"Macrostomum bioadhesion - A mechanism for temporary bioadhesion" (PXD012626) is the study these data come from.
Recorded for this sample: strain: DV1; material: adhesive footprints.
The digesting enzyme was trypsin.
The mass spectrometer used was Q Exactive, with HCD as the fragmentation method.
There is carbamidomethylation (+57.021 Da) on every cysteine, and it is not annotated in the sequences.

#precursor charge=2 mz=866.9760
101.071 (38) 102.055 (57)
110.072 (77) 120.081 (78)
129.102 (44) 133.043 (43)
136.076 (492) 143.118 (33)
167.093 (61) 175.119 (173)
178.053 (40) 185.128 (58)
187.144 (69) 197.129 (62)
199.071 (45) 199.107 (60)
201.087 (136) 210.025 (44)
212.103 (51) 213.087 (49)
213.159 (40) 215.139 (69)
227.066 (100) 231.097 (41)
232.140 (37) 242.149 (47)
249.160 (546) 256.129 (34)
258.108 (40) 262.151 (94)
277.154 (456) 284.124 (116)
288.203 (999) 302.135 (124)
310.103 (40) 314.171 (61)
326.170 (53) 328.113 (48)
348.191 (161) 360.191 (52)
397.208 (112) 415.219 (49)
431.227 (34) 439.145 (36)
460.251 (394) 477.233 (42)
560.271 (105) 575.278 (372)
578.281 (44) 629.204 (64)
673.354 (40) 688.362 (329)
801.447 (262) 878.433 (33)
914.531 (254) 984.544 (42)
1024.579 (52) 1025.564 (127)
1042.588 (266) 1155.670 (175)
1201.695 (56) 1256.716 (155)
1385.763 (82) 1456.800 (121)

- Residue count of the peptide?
  Peptide length = 15 residues.

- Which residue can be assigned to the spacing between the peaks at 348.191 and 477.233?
  The peaks are 129.042 apart, matching glutamate (E) with residue mass 129.043.

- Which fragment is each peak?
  [(101.071, "imm. Q"), (102.055, "imm. E"), (136.076, "imm. Y"), (175.119, "y1"), (185.128, "int. LA"), (187.144, "int. TI-CO"), (197.129, "int. TI-H2O"), (201.087, "int. AE"), (213.087, "int. ET-H2O"), (215.139, "int. TI"), (231.097, "int. ET"), (242.149, "int. IQ"), (249.160, "a2"), (277.154, "b2"), (284.124, "int. AET-H2O"), (288.203, "y2"), (302.135, "int. AET"), (314.171, "int. LAE"), (348.191, "b3"), (415.219, "int. LAET"), (460.251, "y4"), (477.233, "b4"), (560.271, "b5-H2O"), (575.278, "y5"), (578.281, "b5"), (673.354, "b6-H2O"), (688.362, "y6"), (801.447, "y7"), (914.531, "y8"), (1024.579, "y9-H2O"), (1025.564, "y9-NH3"), (1042.588, "y9"), (1155.670, "y10"), (1256.716, "y11"), (1385.763, "y12"), (1456.800, "y13")]

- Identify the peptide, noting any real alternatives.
  * YLAETIQLILN(+0.98)GDIR [firm, 99%]

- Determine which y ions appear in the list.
  y1, y2, y4, y5, y6, y7, y8, y9, y10, y11, y12 and y13.

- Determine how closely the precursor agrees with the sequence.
  theoretical_mz=866.9776; error=-1.9 ppm.

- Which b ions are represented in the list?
  b2, b3, b4 and b5.